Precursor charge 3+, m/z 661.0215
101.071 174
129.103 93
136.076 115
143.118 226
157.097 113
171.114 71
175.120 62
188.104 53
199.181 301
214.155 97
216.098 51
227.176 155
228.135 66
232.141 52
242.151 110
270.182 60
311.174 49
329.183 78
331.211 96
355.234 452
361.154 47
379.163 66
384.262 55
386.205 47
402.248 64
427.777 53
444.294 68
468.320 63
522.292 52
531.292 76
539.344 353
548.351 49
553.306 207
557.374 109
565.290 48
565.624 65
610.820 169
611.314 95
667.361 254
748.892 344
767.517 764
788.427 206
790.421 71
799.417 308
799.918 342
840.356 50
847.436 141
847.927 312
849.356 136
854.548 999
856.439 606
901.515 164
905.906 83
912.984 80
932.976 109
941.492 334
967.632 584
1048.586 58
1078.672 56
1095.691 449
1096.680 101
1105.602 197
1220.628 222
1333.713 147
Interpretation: VGINTYLDGFLKEENIR (0.99)
PTMs: none | Calculated monoisotopic mass: 1980.0316 Da | Precursor error: +5.6 ppm | Intensity explained: 49% | Cleavages seen: 15 of 16 | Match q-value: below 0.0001 | Species: Methanococcus maripaludis | Precursor neutral mass: 1980.043 Da | Stretches of unproven order: K12-E13
Peak assignments: 129.10 a2 | 136.08 immonium Y | 143.12 int. GI-CO | 157.10 b2 | 171.11 int. GI | 175.12 y1 | 188.10 int. NT-CO | 216.10 int. NT | 228.14 int. IN | 270.18 b3 | 311.17 int. INT-H2O | 329.18 int. INT | 361.15 int. NTY-H2O | 379.16 int. NTY | 386.21 y6-NH3²⁺ | 402.25 y3 | 531.29 y4 | 553.31 y9²⁺ | 610.82 y10²⁺ | 667.36 y11²⁺ | 748.89 y12²⁺ | 788.43 y6 | 799.42 y13²⁺ | 799.92 y13²⁺ M+1 | 847.44 b15²⁺ | 847.93 y14-NH3²⁺ | 856.44 y14²⁺ | 901.52 y7 | 912.98 y15²⁺ | 932.98 y16-NH3²⁺ | 941.49 y16²⁺ | 1048.59 y8 | 1105.60 y9 | 1220.63 y10 | 1333.71 y11
Probably co-isolated: LIQISPILIVGR, charge 2, m/z 661.44; its peaks: 227.18 b2 | 232.14 y2 | 331.21 y3 | 355.23 b3 | 444.29 y4 | 468.32 b4 | 767.52 y7 | 854.55 y8 | 967.63 y9 | 1095.69 y10

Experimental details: The study covers Nitratidesulfovibrio vulgaris str. Hildenborough and Methanococcus maripaludis S2. Sample details: treatment: monoculture; material: whole cells; medium: CCMA medium, anaerobic, 37 °C; time: stationary phase. Digestion: trypsin. Instrument used: Orbitrap Exploris 480. Fragmentation used: HCD.